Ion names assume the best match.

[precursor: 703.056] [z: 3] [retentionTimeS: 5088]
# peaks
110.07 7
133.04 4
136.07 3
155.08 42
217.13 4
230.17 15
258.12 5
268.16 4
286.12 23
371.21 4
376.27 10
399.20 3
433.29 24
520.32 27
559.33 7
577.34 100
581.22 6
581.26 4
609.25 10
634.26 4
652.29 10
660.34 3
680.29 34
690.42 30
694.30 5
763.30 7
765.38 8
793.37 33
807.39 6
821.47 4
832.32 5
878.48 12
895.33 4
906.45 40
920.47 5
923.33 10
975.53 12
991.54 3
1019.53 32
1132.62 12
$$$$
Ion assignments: y1 +K[+229.1629] 376.27 | y2 +G 433.29 | y3 +S 520.32 | y4 +G 577.34 | y5 +L 690.42 | y6 +M 821.47 | y7 +G 878.48 | y8 +P 975.53 | b6 609.25 | b7 +A 680.29 | b8 +I 793.37 | b9 +L 906.45 | b10 +L 1019.53 | b11 +L 1132.62 | y4-H2O 559.33 | a6 581.26 | a7 652.29 | a8 765.38 | a10 991.54 | int(PG) 155.08 | int(LPG) 268.16 | int(PGM) 286.12 | int(LPGM) 399.20 | immonium H 110.07 | whole tag 230.17
Assignment: VGEGEHAILLLPGMLGSGK[+229.1629]
Confidence: high, 99%
Modified residues: a TMT 6/10/11-plex tag on K19 | Elemental formula: C91[13C]4H160N23[15N]O27S | Monoisotopic mass: 2106.1710 Da | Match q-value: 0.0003 | Taxon: Mus musculus | Precursor neutral mass: 2106.146 Da | Residues whose order the peaks leave open: V1-H6

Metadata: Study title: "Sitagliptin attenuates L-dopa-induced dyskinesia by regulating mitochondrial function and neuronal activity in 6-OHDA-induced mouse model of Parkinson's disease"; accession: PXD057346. This one is from Mus musculus. Experimental condition: run type: fraction series; material: striatum; mixed conditions: vehicle + L-dopa and sitagliptin + L-dopa; fraction: fraction 09. Cleavage enzyme: trypsin. Peptides were fragmented with HCD and the spectra were recorded on Orbitrap Exploris 240.